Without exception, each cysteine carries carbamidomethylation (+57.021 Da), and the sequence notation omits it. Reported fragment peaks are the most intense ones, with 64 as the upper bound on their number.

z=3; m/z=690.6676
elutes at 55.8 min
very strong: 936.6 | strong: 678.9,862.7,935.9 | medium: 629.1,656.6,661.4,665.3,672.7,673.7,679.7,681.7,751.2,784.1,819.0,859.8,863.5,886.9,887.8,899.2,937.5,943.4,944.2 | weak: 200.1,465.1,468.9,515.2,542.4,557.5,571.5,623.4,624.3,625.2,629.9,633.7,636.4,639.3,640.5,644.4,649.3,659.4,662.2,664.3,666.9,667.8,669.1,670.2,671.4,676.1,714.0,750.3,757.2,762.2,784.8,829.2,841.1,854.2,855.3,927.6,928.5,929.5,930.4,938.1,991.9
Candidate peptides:
1) AQFSNEFYFGGADYKPTK [99%]
PTMs: none | Elemental formula: C97H132N22O29 | Calculated monoisotopic mass: 2068.9531 Da | Bonds covered: 7 of 17 | Precursor neutral mass: 2068.981 Da | Order not shown by the fragments: A1-Q2, N5-Y8, G10-A12, Y14-K18
Fragment matches:
m/z 200.1: b2
m/z 468.9: y9++
m/z 542.4: y10++
m/z 636.4: y5
m/z 751.2: y6
m/z 819.0: y14++
m/z 862.7: y15++
m/z 935.9: y16++

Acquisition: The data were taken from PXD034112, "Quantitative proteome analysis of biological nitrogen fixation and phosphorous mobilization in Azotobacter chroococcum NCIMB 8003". Label-free quantitative proteomics of the free-living diazotroph Azotobacter chroococcum grown under nitrogen-fixing (diazotrophic) and/or phosphorus-mobilizing conditions. Cells were sampled at matched growth and consumption rates to compare proteome changes between conditions. The dataset was later reanalysed to test how statistical methods affect functional enrichment. Experimental condition: organism: Azotobacter chroococcum; strain: NCIMB 8003; material: cells. The peptides result from digestion with trypsin. Recorded with CID fragmentation (instrument: Orbitrap Fusion). Fragment masses are of low resolution, good to about 0.5 m/z.